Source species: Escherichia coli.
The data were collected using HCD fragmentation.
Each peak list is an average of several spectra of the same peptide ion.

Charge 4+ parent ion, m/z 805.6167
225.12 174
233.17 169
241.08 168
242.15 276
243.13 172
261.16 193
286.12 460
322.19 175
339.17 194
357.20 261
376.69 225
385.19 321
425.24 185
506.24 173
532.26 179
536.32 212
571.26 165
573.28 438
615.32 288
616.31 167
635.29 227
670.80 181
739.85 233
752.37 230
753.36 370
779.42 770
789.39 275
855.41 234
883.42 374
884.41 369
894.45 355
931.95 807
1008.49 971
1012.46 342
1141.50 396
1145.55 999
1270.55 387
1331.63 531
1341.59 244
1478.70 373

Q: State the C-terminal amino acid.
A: The residue is arginine (R).

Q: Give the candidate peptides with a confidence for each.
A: Q(pyro)LDLYHMQEEAPGM(ox)VFWHNDGWTIFR 95%

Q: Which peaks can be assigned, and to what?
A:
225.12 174 b2
233.17 169 internal IF-CO
241.08 168 n/a
242.15 276 n/a
243.13 172 n/a
261.16 193 internal IF
286.12 460 n/a
322.19 175 y2
339.17 194 n/a
357.20 261 n/a
376.69 225 n/a
385.19 321 n/a
425.24 185 n/a
506.24 173 n/a
532.26 179 n/a
536.32 212 y4
571.26 165 n/a
573.28 438 y9++
615.32 288 n/a
616.31 167 n/a
635.29 227 n/a
670.80 181 n/a
739.85 233 y11++
752.37 230 n/a
753.36 370 b6
779.42 770 y6
789.39 275 y12++
855.41 234 n/a
883.42 374 n/a
884.41 369 b7
894.45 355 y7
931.95 807 n/a
1008.49 971 y8
1012.46 342 b8
1141.50 396 b9
1145.55 999 y9
1270.55 387 b10
1331.63 531 y10
1341.59 244 b11
1478.70 373 y11

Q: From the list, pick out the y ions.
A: y2, y4, y6, y7, y8, y9, y10, y11 and y12.

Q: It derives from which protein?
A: Threonine--tRNA ligase (thrS, P0A8M3), residues 250 to 275.

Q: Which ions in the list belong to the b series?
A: b2, b6, b7, b8, b9, b10 and b11.

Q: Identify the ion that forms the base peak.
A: m/z 1145.55 = y9; the last 9 residues (HNDGWTIFR), charge 1+.